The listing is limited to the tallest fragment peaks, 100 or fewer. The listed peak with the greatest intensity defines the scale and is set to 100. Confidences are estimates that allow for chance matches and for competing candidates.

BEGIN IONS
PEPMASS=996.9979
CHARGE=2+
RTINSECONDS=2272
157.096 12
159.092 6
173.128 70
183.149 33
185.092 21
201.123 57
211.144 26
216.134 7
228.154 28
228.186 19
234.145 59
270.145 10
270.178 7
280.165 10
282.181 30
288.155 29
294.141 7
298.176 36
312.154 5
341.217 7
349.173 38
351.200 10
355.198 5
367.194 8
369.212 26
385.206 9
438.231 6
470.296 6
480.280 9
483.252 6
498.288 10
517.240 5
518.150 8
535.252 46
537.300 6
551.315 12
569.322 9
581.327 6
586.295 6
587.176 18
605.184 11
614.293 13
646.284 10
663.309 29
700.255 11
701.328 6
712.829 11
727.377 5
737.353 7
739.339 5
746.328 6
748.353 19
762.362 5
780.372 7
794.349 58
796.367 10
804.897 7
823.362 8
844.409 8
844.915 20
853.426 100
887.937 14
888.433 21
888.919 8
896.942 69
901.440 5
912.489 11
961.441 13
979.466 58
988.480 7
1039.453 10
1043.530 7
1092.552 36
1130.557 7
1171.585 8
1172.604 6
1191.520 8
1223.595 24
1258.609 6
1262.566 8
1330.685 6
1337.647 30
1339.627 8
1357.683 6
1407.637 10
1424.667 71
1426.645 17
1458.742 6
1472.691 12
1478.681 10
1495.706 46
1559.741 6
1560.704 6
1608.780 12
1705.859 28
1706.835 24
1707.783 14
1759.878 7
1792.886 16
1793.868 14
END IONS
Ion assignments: 234.145 = y2; 349.173 = y3; 535.252 = y4; 663.309 = y5; 794.349 = y6; 979.466 = y7; 1092.552 = y8; 1223.595 = y9; 1337.647 = y10; 1424.667 = y11; 712.829 = y11^2; 1495.706 = y12; 748.353 = y12^2; 1608.780 = y13; 804.897 = y13^2; 1705.859 = y14; 853.426 = y14^2; 1792.886 = y15; 896.942 = y15^2; 201.123 = b2; 288.155 = b3; 385.206 = b4; 498.288 = b5; 569.322 = b6; 901.440 = b9; 1330.685 = b12; 1458.742 = b13; 216.134 = y2-H2O; 517.240 = y4-H2O; 646.284 = y5-NH3; 961.441 = y7-H2O; 1407.637 = y11-NH3; 1478.681 = y12-NH3; 739.339 = y12-H2O^2; 844.409 = y14-H2O^2; 844.915 = y14-NH3^2; 887.937 = y15-H2O^2; 888.433 = y15-NH3^2; 270.145 = b3-H2O; 367.194 = b4-H2O; 480.280 = b5-H2O; 551.315 = b6-H2O; 173.128 = a2; 470.296 = a5; 988.480 = precursor-NH3^2; 157.096 = internal-SP-CO; 183.149 = internal-PL-CO; 185.092 = internal-SP; 211.144 = internal-PL; 280.165 = internal-SPL-H2O; 282.181 = internal-PLA; 298.176 = internal-SPL; 369.212 = internal-SPLA; 614.293 = internal-PLASNM; 159.092 = imm W
Suggested sequence: TVSPLASNMLK[Carbamidomethyl]MQWDSK
Confidence: strong, 90%
Calculated mass: 1991.9809 Da; Error: +0.2 ppm; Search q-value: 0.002; Precursor neutral mass: 1991.981 Da

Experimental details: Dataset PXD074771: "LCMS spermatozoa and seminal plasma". Sample from Equus caballus. Recorded for this sample: material: spermatozoa (semen pellet). Proteolytic enzyme: trypsin. Fragment spectra were generated by HCD and measured on Q Exactive HF.